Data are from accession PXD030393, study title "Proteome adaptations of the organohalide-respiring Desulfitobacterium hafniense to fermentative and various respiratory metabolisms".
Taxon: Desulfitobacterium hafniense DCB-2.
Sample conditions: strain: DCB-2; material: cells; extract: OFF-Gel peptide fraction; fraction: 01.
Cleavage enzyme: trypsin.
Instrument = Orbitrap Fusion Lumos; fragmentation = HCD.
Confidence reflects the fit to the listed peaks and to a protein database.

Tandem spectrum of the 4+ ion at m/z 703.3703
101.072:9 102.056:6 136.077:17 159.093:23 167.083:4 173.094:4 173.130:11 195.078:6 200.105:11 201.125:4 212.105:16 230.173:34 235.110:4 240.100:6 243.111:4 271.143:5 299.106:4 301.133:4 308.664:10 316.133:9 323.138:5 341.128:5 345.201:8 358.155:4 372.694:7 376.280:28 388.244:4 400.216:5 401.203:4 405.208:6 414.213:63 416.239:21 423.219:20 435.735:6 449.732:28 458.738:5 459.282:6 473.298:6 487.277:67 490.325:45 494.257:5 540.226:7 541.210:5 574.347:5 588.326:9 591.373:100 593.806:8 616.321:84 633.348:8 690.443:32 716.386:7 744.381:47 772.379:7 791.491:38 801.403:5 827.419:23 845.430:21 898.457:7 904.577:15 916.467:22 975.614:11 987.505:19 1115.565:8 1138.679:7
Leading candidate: (+229.16)-DAAEQTAAQAGNWEYALTVTNK(+229.16), probability 0.99
Mods: a TMT 6/10/11-plex tag on the N-terminus and a TMT 6/10/11-plex tag on K22 | Theoretical neutral mass: 2809.4288 Da | Cleavages seen: 17 of 21 | From protein: Pyruvate:ferredoxin oxidoreductase (Dhaf_0054, B8FY18) | Taxon: Desulfitobacterium hafniense | Residues whose order the peaks leave open: A10-E14
Annotation: y3 at 591.373, b4 at 616.321, b3 at 487.277, b5 at 744.381, y2 at 490.325, y5 at 791.491, whole tag at 230.173, y4 at 690.443, y1 at 376.280, immonium W at 159.093, b6-18 at 827.419, b7 at 916.467, b6 at 845.430, b2 at 416.239, b8 at 987.505, immonium Y at 136.077, y6 at 904.577, int. AQ at 200.105, y7 at 975.614, int. TV-28 at 173.130, a4 at 588.326, int. WE at 316.133, immonium Q at 101.072, b1 at 345.201, b9 at 1115.565, y8 at 1138.679, b7-18 at 898.457, a5 at 716.386, immonium E at 102.056, y2-17 at 473.298, a3 at 459.282, y3-17 at 574.347, int. AAQ at 271.143, int. YA at 235.110, int. TV at 201.125, int. NW at 301.133, int. TA at 173.094, int. GNW at 358.155, int. AGN at 243.111, a2 at 388.244